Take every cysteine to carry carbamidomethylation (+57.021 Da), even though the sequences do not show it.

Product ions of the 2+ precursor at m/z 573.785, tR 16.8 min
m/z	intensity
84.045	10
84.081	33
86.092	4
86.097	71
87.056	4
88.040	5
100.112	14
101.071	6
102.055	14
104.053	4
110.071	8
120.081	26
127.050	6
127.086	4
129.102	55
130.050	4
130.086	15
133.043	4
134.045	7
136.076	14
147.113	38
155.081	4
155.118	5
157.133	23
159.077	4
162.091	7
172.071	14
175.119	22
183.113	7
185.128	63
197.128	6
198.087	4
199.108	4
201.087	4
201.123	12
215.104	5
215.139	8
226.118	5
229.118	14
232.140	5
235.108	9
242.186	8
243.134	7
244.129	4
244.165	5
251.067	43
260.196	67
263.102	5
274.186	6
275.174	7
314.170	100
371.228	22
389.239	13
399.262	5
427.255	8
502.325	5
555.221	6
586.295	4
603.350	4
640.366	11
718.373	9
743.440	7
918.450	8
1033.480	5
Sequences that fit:
- LDAEDESLVR - highly likely, 85%
Modified residues: none
Formula: C47H79N13O20
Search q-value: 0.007
Precursor neutral mass: 1145.555 Da
Order taken from the database: A3-E4, E6-L8
Marked peaks: 84.045 is imm(E-H2O); 86.097 is imm(L/I); 88.040 is imm(D); 102.055 is imm(E); 175.119 is y1; 201.123 is a2; 229.118 is b2; 274.186 is y2; 603.350 is y5; 718.373 is y6; 918.450 is y8; 1033.480 is y9

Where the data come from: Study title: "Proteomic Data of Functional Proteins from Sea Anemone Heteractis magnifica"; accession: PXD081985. Conditions of this sample: organism: Heteractis magnifica; material: tentacle tissue. Enzyme used for proteolysis: trypsin. Spectra were acquired by HCD fragmentation; the instrument was Q Exactive.